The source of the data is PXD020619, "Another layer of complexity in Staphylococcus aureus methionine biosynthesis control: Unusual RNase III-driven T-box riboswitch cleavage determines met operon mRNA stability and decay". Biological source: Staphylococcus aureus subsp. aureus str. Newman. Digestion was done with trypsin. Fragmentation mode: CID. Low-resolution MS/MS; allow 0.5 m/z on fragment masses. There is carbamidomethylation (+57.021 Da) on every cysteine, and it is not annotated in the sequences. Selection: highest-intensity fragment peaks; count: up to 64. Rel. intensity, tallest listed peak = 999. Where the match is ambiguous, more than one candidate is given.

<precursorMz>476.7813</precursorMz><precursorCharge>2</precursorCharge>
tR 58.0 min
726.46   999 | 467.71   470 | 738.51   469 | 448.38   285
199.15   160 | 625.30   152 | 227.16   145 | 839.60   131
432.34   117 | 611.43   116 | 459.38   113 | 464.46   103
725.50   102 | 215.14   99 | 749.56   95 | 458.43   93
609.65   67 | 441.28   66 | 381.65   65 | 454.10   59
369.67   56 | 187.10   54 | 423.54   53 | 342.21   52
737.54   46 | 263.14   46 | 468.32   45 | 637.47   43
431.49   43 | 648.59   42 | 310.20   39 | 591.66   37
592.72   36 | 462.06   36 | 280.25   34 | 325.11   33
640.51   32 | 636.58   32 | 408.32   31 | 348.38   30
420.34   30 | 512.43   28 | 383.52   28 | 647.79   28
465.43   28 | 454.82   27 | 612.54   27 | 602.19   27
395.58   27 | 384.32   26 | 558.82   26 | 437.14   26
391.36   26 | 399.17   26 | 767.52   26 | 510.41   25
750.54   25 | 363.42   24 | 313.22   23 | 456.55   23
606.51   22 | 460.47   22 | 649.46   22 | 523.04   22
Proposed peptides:
#1 ILDGLQTGK[Label:13C(6)15N(2)] [99%]
Modifications: a heavy SILAC label on K9
Theoretical neutral mass: 951.5480 Da
Mass error: +0.0 ppm
Share of listed intensity explained: 43%
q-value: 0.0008
Protein match: Dihydrolipoamide acetyltransferase component of pyruvate dehydrogenase complex (NWMN_1421, A0A0H3K8P0)
Residues: 396-404
Measured neutral mass: 951.548 Da
Order not fixed by the main ion series: T7-K9
Ion assignments:
199.15: a2
227.16: b2
313.22: y3
342.21: b3
399.17: b4
441.28: y4
467.71: p-H2O^2
512.43: b5
611.43: y6
612.54: y6 iso1
640.51: b6
726.46: y7
839.60: y8